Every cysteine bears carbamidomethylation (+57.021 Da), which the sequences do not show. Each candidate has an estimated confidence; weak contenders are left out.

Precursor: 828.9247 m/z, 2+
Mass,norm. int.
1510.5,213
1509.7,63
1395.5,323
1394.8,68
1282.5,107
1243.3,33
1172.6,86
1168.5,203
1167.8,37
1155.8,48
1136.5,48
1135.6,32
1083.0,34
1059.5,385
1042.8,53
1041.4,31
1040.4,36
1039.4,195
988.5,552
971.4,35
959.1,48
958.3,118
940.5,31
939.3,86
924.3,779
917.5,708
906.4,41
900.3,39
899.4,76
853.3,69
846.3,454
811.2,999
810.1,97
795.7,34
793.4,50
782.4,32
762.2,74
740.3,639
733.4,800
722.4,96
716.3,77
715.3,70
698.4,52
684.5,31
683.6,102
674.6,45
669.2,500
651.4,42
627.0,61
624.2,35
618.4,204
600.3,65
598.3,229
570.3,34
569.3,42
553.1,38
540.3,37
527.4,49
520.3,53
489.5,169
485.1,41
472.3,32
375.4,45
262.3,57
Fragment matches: y2 at 262.3 | y4-NH3 at 472.3 | b6 at 485.1 | y4 at 489.5 | b7 at 598.3 | y5-H2O at 600.3 | y5 at 618.4 | b8-H2O at 651.4 | b8 at 669.2 | y6-H2O at 715.3 | y6-NH3 at 716.3 | b9-H2O or y14++ at 722.4 | y6 at 733.4 | b9 at 740.3 | b10 at 811.2 | y7 at 846.3 | y8-H2O at 899.4 | b11-H2O at 906.4 | y8 at 917.5 | b11 at 924.3 | y9-NH3 at 971.4 | y9 at 988.5 | b12 at 1039.4 | b12 13C at 1040.4 | y10 at 1059.5 | b13 at 1168.5 | y11 at 1172.6 | b14 at 1282.5 | b15 at 1395.5 | b16 at 1510.5
Best match: AAAAEALAAALDENLDK 0.99
Modifications: none; Formula: C70H117N19O27; Theoretical neutral mass: 1655.8366 Da; Precursor error: -1.1 ppm; Matched intensity: 82%; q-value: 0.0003; Measured neutral mass: 1655.835 Da

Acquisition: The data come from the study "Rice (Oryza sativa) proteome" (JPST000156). Sampled organism(s): Oryza sativa. Shotgun proteogenomics of undifferentiated cultured rice cells to build a proteome database that maps peptides to the rice genome and finds novel gene features. Tryptic digests were analysed unfractionated or after strong cation exchange or isoelectric focusing fractionation. Experimental condition: material: undifferentiated cultured cells; extract: tryptic digest. Peptides were generated by digestion with trypsin. The mass spectrometer was LTQ Orbitrap. Fragments were measured at unit resolution, so match them within 0.5 m/z.